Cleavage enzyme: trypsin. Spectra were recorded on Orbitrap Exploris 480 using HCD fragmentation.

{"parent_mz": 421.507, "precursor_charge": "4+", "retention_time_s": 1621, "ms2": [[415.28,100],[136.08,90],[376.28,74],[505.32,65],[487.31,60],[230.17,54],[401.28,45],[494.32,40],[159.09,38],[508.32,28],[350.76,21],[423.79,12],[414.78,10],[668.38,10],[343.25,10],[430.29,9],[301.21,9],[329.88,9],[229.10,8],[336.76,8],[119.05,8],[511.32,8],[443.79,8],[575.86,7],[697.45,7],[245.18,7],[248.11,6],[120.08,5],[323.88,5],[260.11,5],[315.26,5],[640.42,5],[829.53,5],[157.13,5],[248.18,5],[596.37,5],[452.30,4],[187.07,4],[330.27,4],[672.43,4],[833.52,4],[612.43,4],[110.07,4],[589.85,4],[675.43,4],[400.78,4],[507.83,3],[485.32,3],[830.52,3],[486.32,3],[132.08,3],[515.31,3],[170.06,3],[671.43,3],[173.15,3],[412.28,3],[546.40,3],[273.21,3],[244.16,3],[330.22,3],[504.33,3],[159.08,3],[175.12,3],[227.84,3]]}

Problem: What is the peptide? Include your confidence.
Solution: [TMT6plex]-IK[TMT6plex]EWYEK[TMT6plex]
Confidence in the match: confident

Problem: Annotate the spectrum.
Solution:
- 136.08: imm(Y)
- 159.09: imm(W)
- 230.17: cleaved tag
- 244.16: y_2-H2O++
- 315.26: a_1
- 343.25: b_1
- 350.76: b_2++
- 376.28: y_1
- 415.28: b_3++
- 487.31: y_2-H2O
- 505.32: y_2
- 508.32: b_4++
- 589.85: b_5++
- 668.38: y_3

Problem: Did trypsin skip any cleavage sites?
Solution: The missed-cleavage count is 1, with no cut after K2.

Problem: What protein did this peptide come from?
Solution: Keratin, type I cytoskeletal 10 (KRT10, P13645), residues 178 to 184.

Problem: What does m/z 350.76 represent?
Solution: m/z 350.76, ion b_2++, the first 2 residues (IK), charge 2+.

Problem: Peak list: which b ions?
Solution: b1, b2, b3, b4 and b5.